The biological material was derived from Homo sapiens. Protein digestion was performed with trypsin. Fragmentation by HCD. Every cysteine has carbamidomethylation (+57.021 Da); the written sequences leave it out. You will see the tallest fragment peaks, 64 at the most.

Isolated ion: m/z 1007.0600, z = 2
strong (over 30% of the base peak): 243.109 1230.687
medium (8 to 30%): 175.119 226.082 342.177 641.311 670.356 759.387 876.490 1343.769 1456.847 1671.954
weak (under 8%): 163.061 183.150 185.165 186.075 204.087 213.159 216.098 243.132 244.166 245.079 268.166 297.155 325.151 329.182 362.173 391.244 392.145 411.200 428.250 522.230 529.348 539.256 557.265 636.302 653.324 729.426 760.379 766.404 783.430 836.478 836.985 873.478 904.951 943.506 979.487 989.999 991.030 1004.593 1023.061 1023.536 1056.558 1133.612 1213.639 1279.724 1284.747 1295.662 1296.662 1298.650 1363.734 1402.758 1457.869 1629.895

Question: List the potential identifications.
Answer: {"NQVSQLLPEKFAEQLIR": "very high, 99%"}

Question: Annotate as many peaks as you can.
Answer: y10 (1230.687), b2 (243.109), y11 (1343.769), y14 (1671.954), b3 (342.177), y12 (1456.847), b6 (670.356), b2-NH3 (226.082), y1 (175.119), y7 (876.490), y8 (1004.593), b3-NH3 (325.151), b6-NH3 (653.324), internal SQL (329.182), y4 (529.348), b5 (557.265), y9 (1133.612), b7-NH3 (766.404), internal SQ (216.098), b5-H2O (539.256), y10-NH3 (1213.639), y14++ (836.478), b4-H2O (411.200), y6 (729.426), b7 (783.430), internal VSQL (428.250)

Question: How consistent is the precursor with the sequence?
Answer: Theory gives m/z 1007.0600; the error is then 0.0 ppm.

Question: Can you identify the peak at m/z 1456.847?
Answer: The identity of the m/z 1456.847 peak is y12: the last 12 residues (LLPEKFAEQLIR), charge 1+.